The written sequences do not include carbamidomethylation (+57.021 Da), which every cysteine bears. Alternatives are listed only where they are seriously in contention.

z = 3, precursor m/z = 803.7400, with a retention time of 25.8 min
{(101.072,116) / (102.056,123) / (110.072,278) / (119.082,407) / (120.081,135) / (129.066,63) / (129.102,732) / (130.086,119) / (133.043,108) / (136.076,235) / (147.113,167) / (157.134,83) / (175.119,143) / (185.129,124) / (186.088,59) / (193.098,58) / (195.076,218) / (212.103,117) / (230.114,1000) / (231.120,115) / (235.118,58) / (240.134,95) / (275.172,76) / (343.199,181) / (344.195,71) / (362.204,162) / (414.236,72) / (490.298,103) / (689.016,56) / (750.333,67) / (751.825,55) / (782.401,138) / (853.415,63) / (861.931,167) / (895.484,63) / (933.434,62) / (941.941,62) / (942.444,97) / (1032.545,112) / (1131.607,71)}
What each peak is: 101.07 -> immonium Q; 102.06 -> immonium E; 110.07 -> immonium H; 129.07 -> GA internal; 129.10 -> y(1)-H2O; 130.09 -> y(1)-NH3; 133.04 -> immonium C(cam); 136.08 -> immonium Y; 147.11 -> y(1); 157.13 -> IA-CO internal; 185.13 -> IA internal; 212.10 -> b(2)-H2O; 230.11 -> b(2); 275.17 -> y(3); 343.20 -> b(3); 344.20 -> y(4)-H2O; 362.20 -> y(4); 414.24 -> b(4); 490.30 -> y(5); 782.40 -> y(7); 853.42 -> y(15)-NH3++; 861.93 -> y(15)++; 895.48 -> y(8); 933.43 -> y(16)-NH3++; 941.94 -> y(16)++; 942.44 -> y(16)++ 13C; 1032.55 -> y(9); 1131.61 -> y(10)
Top candidate: TQIAICPNNHEVHIYEKSGAK
Confidence: confident
Modified residues: only the fixed ones; Molecular formula: C104H165N31O33S; Explained intensity: 76%; Backbone bonds with an ion: 13 of 20; Protein's organism: Homo sapiens; Observed mass: 2408.198 Da

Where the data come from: The sample under study is from Homo sapiens. Proteolysis was carried out with trypsin. The method of fragmentation was HCD.